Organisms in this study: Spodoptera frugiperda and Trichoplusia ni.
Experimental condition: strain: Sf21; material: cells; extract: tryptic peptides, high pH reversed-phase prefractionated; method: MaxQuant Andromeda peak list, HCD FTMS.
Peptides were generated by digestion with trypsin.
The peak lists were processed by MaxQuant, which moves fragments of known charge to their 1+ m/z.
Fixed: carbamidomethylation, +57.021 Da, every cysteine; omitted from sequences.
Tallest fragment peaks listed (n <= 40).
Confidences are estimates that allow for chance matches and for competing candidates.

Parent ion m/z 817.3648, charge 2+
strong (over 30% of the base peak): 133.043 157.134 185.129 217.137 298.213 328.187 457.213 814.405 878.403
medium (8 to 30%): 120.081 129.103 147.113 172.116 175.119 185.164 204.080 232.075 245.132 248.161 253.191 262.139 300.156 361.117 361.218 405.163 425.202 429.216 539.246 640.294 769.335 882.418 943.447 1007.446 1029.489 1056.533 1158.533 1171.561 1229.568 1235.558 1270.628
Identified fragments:
| m/z | ion |
|---|---|
| 120.081 | F immonium |
| 129.103 | y1-H2O |
| 133.043 | C(cam) immonium |
| 147.113 | y1 |
| 217.137 | a2 |
| 245.132 | b2 |
| 262.139 | y2 |
| 361.117 | internal CAE |
| 405.163 | b3 |
| 425.202 | y3 |
| 539.246 | y4 |
| 640.294 | y5 |
| 769.335 | y6 |
| 882.418 | y7 |
| 1029.489 | y8 |
| 1158.533 | y9 |
| 1229.568 | y10 |
Match: MLCAEFLETNYDK, near certain
Modifications: only the fixed ones; Molecular formula: C71H108N16O24S2; Explained intensity: 33%; Bonds covered: 11 of 12; From protein: Protein Mo25 (LOC118273722, A0A2H1W183); Position in protein: 194-206; Species: Spodoptera frugiperda; Neutral mass: 1632.715 Da